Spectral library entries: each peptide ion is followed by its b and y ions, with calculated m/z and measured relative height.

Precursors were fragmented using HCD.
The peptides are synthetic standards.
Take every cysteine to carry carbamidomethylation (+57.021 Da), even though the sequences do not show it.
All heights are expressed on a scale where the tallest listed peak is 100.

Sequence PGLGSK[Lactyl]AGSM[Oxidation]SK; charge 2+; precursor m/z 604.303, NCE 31
[147.113,26] <y1+>
[155.081,100] <b2+>
[234.145,4] <y2+>
[268.166,46] <b3+>
[325.187,12] <b4+>
[381.180,11] <y3+>
[412.219,3] <b5+>
[442.213,4] <y8++>
[468.212,2] <y4+>
[487.734,7] <b10++>
[525.234,5] <y5+>
[527.266,11] <y10++>
[531.250,5] <b11++>
[596.271,34] <y6+>
[683.372,1] <b7+>
[740.394,2] <b8+>
[796.387,12] <y7+>
[883.419,12] <y8+>
[940.440,88] <y9+>
[1053.525,4] <y10+>
[1110.546,27] <y11+>

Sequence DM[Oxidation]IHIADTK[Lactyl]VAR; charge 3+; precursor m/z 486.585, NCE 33
[173.116,2] <y3++>
[175.119,66] <y1+>
[246.156,48] <y2+>
[263.070,10] <b2+>
[273.174,10] <y4++>
[323.698,5] <y5++>
[345.224,100] <y3+>
[349.171,1] <b6++>
[376.154,3] <b3+>
[381.211,1] <y6++>
[406.684,1] <b7++>
[513.213,29] <b4+>
[541.801,3] <y9++>
[545.341,37] <y4+>
[598.343,1] <y10++>
[626.297,16] <b5+>
[646.388,19] <y5+>
[697.334,9] <b6+>
[761.415,16] <y6+>
[812.361,12] <b7+>
[832.452,16] <y7+>
[913.408,6] <b8+>
[945.536,11] <y8+>

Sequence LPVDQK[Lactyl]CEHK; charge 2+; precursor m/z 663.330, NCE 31
[147.113,100] <y1+>
[211.144,61] <b2+>
[284.172,66] <y2+>
[310.213,22] <b3+>
[413.214,50] <y3+>
[425.239,46] <b4+>
[451.213,1] <y6++>
[508.727,26] <y7++>
[521.747,4] <b8++>
[553.298,14] <b5+>
[558.261,14] <y8++>
[590.277,22] <b9++>
[901.420,12] <y6+>
[1042.487,5] <b8+>
[1115.515,7] <y8+>

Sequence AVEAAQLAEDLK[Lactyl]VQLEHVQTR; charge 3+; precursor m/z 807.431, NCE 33
[171.113,62] <b2+>
[175.119,19] <y1+>
[276.167,12] <y2+>
[300.155,46] <b3+>
[320.680,2] <y5++>
[371.193,25] <b4+>
[385.201,2] <y6++>
[404.225,28] <y3+>
[442.230,17] <b5+>
[503.294,21] <y4+>
[505.773,2] <y8++>
[555.307,6] <y9++>
[570.288,8] <b6+>
[640.353,45] <y5+>
[655.365,14] <y10++>
[683.372,7] <b7+>
[711.907,18] <y11++>
[769.395,40] <y6+>
[833.942,23] <y13++>
[869.460,50] <y14++>
[882.479,48] <y7+>
[926.002,31] <y15++>
[990.031,8] <y16++>
[1010.538,100] <y8+>
[1025.550,13] <y17++>
[1061.069,9] <y18++>
[1109.606,99] <y9+>
[1125.590,9] <y19++>
[1309.722,47] <y10+>
[1422.806,16] <y11+>
[1537.833,19] <y12+>
[1538.806,11] <b14+>
[1666.876,14] <y13+>
[1737.913,17] <y14+>
[1850.997,3] <y15+>

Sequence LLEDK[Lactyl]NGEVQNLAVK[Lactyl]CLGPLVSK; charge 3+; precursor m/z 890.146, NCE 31
[147.113,20] <y1+>
[227.175,7] <b2+>
[234.145,100] <y2+>
[333.213,24] <y3+>
[471.245,6] <b4+>
[543.350,34] <y5+>
[600.372,48] <y6+>
[656.823,15] <b11++>
[671.361,18] <b5+>
[713.456,7] <y7+>
[748.883,9] <b13++>
[898.475,2] <b15++>
[971.468,21] <b8+>
[1070.536,9] <b9+>
[1198.595,21] <b10+>
[1278.173,7] <y22++>
[1312.638,6] <b11+>
[1425.722,5] <b12+>

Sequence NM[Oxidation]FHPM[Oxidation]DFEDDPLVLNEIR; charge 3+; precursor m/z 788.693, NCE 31
[175.119,37] <y1+>
[209.126,4] <y3++>
[262.086,20] <b2+>
[288.203,48] <y2+>
[372.224,3] <y6++>
[409.154,7] <b3+>
[417.246,4] <y3+>
[453.168,8] <b7++>
[477.293,24] <y8++>
[526.702,1] <b8++>
[531.289,55] <y4+>
[546.213,21] <b4+>
[591.223,8] <b9++>
[592.320,2] <y10++>
[643.266,4] <b5+>
[644.373,100] <y5+>
[706.250,27] <b11++>
[730.375,7] <y12++>
[743.441,88] <y6+>
[754.776,6] <b12++>
[811.319,3] <b13++>
[856.525,24] <y7+>
[860.853,3] <b14++>
[905.328,8] <b7+>
[953.578,55] <y8+>
[1052.396,13] <b8+>
[1068.605,1] <y9+>
[1183.632,10] <y10+>
[1312.674,2] <y11+>
[1411.493,20] <b11+>

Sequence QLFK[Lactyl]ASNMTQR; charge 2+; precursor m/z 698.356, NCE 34
[175.119,30] <y1+>
[242.150,15] <b2+>
[303.178,5] <y2+>
[389.218,18] <b3+>
[404.225,9] <y3+>
[504.251,4] <y8++>
[535.266,6] <y4+>
[577.785,3] <y9++>
[649.309,11] <y5+>
[736.341,52] <y6+>
[807.378,100] <y7+>
[1007.494,47] <y8+>
[1154.562,62] <y9+>
[1221.593,2] <b10+>
[1267.646,3] <y10+>

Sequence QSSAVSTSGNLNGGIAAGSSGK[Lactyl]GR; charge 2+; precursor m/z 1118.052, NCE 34
[175.119,31] <y1+>
[216.098,16] <b2+>
[232.140,25] <y2+>
[374.167,39] <b4+>
[473.235,21] <b5+>
[576.310,24] <y5+>
[720.363,72] <y7+>
[791.401,74] <y8+>
[862.438,95] <y9+>
[1032.543,24] <y11+>
[1089.565,100] <y12+>
[1203.608,80] <y13+>
[1316.692,37] <y14+>
[1430.735,23] <y15+>
[1487.756,43] <y16+>
[1574.788,29] <y17+>
[1675.836,27] <y18+>
[1762.868,61] <y19+>

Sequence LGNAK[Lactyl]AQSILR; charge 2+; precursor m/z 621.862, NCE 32
[171.113,55] <b2+>
[175.119,94] <y1+>
[285.156,63] <b3+>
[288.203,28] <y2+>
[356.193,5] <b4+>
[401.287,4] <y3+>
[488.319,40] <y4+>
[536.809,11] <y9++>
[556.309,13] <b5+>
[565.320,51] <y10++>
[616.378,51] <y5+>
[627.346,20] <b6+>
[687.415,100] <y6+>
[842.437,8] <b8+>
[887.531,51] <y7+>
[958.568,19] <y8+>
[1072.611,2] <y9+>

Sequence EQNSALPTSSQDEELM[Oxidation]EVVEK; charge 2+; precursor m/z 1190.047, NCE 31
[147.113,27] <y1+>
[258.108,38] <b2+>
[276.155,19] <y2+>
[372.151,9] <b3+>
[375.224,40] <y3+>
[459.183,10] <b4+>
[474.292,16] <y4+>
[530.221,63] <b5+>
[603.335,12] <y5+>
[643.305,63] <b6+>
[750.370,10] <y6+>
[769.848,3] <y13++>
[841.405,1] <b8+>
[863.454,6] <y7+>
[868.898,65] <y15++>
[925.440,38] <y16++>
[928.437,15] <b9+>
[960.959,3] <y17++>
[992.497,1] <y8+>
[1004.475,2] <y18++>
[1015.469,1] <b10+>
[1121.539,11] <y9+>
[1143.528,2] <b11+>
[1236.566,10] <y10+>
[1258.555,2] <b12+>
[1364.625,2] <y11+>
[1451.657,18] <y12+>
[1538.689,8] <y13+>
[1639.737,2] <y14+>
[1736.789,100] <y15+>
[1849.874,21] <y16+>
[1920.911,3] <y17+>

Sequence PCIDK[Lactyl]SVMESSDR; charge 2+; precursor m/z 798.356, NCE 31
[175.119,74] <y1+>
[290.146,6] <y2+>
[377.178,5] <y3+>
[412.184,2] <y7++>
[464.210,37] <y4+>
[486.202,1] <b4+>
[555.758,1] <y9++>
[566.754,2] <b9++>
[593.253,35] <y5+>
[613.272,20] <y10++>
[669.814,2] <y11++>
[686.318,3] <b5+>
[724.293,86] <y6+>
[823.361,46] <y7+>
[910.393,94] <y8+>
[1110.510,55] <y9+>
[1132.501,4] <b9+>
[1225.536,100] <y10+>
[1338.621,75] <y11+>